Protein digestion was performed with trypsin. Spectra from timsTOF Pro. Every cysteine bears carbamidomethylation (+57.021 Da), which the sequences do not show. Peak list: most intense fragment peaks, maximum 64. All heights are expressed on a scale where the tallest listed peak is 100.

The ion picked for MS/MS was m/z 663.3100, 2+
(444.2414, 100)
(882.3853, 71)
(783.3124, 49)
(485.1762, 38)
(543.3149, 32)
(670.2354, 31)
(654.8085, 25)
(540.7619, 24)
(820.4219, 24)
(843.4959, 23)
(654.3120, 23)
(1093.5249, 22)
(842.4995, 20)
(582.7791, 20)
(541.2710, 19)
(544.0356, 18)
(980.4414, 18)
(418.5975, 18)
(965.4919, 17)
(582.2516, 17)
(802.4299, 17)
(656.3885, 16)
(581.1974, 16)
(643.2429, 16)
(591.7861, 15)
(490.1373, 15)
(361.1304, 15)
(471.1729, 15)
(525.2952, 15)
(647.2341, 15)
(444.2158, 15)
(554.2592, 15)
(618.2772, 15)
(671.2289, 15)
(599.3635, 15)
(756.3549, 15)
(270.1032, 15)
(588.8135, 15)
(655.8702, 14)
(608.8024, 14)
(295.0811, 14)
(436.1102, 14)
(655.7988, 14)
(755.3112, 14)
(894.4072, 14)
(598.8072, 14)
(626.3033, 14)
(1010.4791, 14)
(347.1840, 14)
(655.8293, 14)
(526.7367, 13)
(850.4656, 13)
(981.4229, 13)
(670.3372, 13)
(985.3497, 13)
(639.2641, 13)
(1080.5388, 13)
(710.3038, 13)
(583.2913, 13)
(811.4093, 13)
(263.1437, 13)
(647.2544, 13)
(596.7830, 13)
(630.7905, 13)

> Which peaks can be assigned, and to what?
347.1840 y3
361.1304 b4
444.2414 y4
525.2952 y5-H2O
540.7619 y10^2
543.3149 y5
582.7791 y11-NH3^2
654.3120 parent-H2O^2
654.8085 parent-NH3^2
656.3885 y6
670.2354 b7
783.3124 b8
850.4656 y8
882.3853 b9
965.4919 y9

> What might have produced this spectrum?
1. GSTDDGHLVPAEK	99%